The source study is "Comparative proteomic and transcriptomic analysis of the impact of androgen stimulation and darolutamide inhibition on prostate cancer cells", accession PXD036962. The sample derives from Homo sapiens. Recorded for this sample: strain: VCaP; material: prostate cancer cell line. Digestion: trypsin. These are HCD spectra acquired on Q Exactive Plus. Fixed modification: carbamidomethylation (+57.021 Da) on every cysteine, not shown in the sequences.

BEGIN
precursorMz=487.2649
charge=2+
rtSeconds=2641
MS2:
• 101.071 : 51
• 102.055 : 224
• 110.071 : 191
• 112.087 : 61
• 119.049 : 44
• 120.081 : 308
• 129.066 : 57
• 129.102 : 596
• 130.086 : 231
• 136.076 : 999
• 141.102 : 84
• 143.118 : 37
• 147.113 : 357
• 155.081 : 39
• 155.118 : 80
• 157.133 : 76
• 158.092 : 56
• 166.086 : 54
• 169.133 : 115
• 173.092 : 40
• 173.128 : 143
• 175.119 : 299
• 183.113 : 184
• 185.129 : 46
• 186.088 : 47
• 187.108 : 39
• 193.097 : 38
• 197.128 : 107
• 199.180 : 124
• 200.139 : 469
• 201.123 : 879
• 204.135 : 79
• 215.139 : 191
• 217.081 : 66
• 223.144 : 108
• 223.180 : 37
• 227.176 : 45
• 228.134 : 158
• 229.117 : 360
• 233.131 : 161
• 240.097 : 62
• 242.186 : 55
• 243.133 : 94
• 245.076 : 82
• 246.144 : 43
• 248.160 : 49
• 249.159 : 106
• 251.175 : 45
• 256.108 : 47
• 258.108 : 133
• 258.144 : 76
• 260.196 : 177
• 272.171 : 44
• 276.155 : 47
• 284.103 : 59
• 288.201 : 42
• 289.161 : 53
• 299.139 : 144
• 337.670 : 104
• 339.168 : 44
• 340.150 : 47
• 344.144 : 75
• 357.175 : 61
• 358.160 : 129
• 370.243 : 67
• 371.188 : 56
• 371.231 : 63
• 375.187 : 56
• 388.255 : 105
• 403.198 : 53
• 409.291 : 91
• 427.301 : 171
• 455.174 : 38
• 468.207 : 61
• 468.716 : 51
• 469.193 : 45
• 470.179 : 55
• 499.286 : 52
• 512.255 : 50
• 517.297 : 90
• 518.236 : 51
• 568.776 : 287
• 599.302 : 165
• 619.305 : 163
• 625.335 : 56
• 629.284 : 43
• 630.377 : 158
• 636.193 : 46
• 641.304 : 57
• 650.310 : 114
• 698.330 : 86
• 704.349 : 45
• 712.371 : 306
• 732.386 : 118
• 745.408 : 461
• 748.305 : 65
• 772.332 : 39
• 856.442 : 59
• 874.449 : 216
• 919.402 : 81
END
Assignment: VEDLEQLK (0.99)
Mods: none; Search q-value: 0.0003; Observed mass: 972.515 Da; Residues the ladder does not order: none
Labelled peaks: 101.071 -> Imm-Q, 102.055 -> Imm-E, 129.102 -> y1-18, 130.086 -> y1-17, 147.113 -> y1, 201.123 -> a2, 229.117 -> b2, 242.186 -> y2-18, 260.196 -> y2, 340.150 -> internal EDL-18, 344.144 -> b3, 358.160 -> internal EDL, 370.243 -> y3-18, 371.231 -> y3-17, 388.255 -> y3, 499.286 -> y4-18, 517.297 -> y4, 630.377 -> y5, 745.408 -> y6, 856.442 -> y7-18, 874.449 -> y7